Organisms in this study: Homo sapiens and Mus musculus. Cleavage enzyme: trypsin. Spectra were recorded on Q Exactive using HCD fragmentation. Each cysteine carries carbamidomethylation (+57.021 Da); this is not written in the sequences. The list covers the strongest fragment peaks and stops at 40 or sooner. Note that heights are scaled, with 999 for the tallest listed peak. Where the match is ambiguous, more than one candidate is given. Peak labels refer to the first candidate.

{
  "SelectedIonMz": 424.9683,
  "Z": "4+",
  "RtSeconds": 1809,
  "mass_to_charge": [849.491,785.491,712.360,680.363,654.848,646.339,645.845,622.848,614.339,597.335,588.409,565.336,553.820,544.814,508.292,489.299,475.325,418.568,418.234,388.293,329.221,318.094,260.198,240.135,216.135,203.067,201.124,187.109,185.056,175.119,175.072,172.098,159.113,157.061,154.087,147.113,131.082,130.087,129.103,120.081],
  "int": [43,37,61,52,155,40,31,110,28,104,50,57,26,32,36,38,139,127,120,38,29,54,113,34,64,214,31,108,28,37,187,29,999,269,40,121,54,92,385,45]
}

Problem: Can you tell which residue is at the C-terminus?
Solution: Lysine, K.

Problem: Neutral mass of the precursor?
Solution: Mass (neutral) 1695.844 Da, computed as (m/z − 1.00728) × 4.

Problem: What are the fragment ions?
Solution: [(159.11, "y4+++"), (129.10, "y1-H2O+"), (203.07, "SD internal"), (175.07, "SD-CO internal"), (654.85, "y11++"), (475.33, "y4+"), (147.11, "y1+"), (260.20, "y2+"), (622.85, "y11-CH4SO++"), (187.11, "b2+"), (597.34, "y10++"), (130.09, "y1-NH3+"), (216.14, "SK internal"), (712.36, "y12++"), (565.34, "y10-CH4SO++"), (318.09, "SDD internal"), (680.36, "y12-CH4SO++"), (588.41, "y5+"), (849.49, "y7+"), (646.34, "y11-NH3++"), (489.30, "y8++"), (388.29, "y3+"), (785.49, "y7-CH4SO+"), (544.81, "y9-H2O++"), (645.85, "y11-H2O++"), (201.12, "IS internal"), (329.22, "ISK internal"), (185.06, "SD-H2O internal"), (553.82, "y9++")]

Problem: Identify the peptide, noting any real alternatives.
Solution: SVSDDSEKNM(ox)ISKLK
Reliability: secure, 99%
Alternative assignments: -